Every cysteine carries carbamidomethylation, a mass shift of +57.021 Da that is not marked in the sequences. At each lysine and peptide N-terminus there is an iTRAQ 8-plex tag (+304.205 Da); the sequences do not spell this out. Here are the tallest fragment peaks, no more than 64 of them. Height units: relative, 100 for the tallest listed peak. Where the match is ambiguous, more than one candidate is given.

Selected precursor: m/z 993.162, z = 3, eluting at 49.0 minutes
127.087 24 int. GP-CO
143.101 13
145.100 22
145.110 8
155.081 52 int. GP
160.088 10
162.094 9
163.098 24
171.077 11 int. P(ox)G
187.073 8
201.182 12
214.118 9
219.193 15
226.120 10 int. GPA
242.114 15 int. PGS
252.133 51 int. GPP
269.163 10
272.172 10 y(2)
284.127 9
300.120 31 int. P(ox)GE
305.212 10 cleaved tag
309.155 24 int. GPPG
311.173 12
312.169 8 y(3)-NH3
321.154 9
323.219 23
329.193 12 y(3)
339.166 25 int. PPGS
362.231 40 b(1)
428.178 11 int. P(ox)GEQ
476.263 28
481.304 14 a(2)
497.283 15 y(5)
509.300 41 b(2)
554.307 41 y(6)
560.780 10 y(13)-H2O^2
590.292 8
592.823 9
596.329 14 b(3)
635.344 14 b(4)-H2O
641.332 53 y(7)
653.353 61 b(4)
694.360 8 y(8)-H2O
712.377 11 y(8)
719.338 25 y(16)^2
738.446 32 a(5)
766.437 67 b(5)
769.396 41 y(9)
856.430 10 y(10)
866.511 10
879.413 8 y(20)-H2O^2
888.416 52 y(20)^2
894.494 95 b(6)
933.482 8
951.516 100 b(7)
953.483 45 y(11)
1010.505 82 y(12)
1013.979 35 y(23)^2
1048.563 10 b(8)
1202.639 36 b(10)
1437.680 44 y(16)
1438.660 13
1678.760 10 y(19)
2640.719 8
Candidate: GFSGLQGPPGPPGSP(ox)GEQGPSGASGPAGPR
How sure: fair
Neutral mass: 2976.464 Da

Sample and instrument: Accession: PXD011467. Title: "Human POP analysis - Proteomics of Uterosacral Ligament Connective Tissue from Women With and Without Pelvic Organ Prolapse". The sample was sourced from Homo sapiens. Recorded for this sample: material: uterosacral ligament connective tissue. The peptides come from proteins digested with trypsin. The data come from Q Exactive.